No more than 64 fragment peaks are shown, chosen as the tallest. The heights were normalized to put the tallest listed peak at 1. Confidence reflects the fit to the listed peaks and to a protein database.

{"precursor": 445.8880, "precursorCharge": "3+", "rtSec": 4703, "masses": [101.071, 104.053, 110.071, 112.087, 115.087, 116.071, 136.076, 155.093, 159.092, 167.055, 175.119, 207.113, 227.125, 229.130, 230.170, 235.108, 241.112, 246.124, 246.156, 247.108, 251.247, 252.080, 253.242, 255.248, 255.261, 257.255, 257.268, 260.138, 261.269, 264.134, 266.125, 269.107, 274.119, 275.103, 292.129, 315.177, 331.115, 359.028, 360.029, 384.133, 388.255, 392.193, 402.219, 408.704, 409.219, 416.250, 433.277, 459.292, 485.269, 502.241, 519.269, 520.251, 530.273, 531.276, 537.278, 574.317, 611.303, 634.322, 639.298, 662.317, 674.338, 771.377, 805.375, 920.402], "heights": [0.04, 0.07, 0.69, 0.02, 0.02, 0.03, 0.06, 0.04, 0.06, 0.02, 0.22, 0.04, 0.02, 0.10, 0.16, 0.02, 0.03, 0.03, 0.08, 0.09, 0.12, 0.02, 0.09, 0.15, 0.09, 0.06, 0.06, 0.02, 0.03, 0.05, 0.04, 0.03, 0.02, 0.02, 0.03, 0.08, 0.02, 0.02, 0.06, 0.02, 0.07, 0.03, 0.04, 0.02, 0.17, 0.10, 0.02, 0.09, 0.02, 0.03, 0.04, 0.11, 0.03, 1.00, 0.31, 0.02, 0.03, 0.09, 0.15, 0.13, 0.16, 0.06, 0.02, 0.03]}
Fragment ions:
y1 +R 175.119
y2 +A 246.156
y3 +Y 409.219
y4 +Q 537.278
y5 +H 674.338
y6 +M 805.375
y7 +D 920.402
b1 +[TMT6plex]-W 416.250
b2 +D 531.276
b3 +M 662.317
y2-NH3 229.130
y3-NH3 392.193
y4-H2O 519.269
y4-NH3 520.251
a1 388.255
a3 634.322
internal YA-CO 207.113
internal YA 235.108
internal MH-CO 241.112
internal QY-CO 264.134
internal HQ 266.125
internal MH 269.107
internal QY 292.129
internal DMH 384.133
imm(Q) 101.071
imm(M) 104.053
imm(H) 110.071
imm(R-NH3) 112.087
imm(Y) 136.076
imm(W) 159.092
intact tag 230.170
Assignment: [TMT6plex]-WDMHQYAR (prob. 99%)
Mods: a TMT 6/10/11-plex tag on the N-terminus; Calculated mass: 1334.6393 Da; Cleavages seen: 7 of 7; Neutral mass: 1334.642 Da

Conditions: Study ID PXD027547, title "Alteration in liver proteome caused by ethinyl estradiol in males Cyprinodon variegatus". Organism: Cyprinodon variegatus. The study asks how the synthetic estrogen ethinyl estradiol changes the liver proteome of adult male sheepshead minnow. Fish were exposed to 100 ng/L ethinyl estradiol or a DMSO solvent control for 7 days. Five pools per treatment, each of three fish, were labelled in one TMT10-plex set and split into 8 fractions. Recorded for this sample: run type: fraction series; material: liver; sex: male; TMT mix: 5 ethinyl estradiol 100 ng/L pools and 5 solvent control (DMSO) pools; time: 7 days exposure. The protein sample was treated with trypsin for digestion. Note that the instrument was LTQ Orbitrap Elite.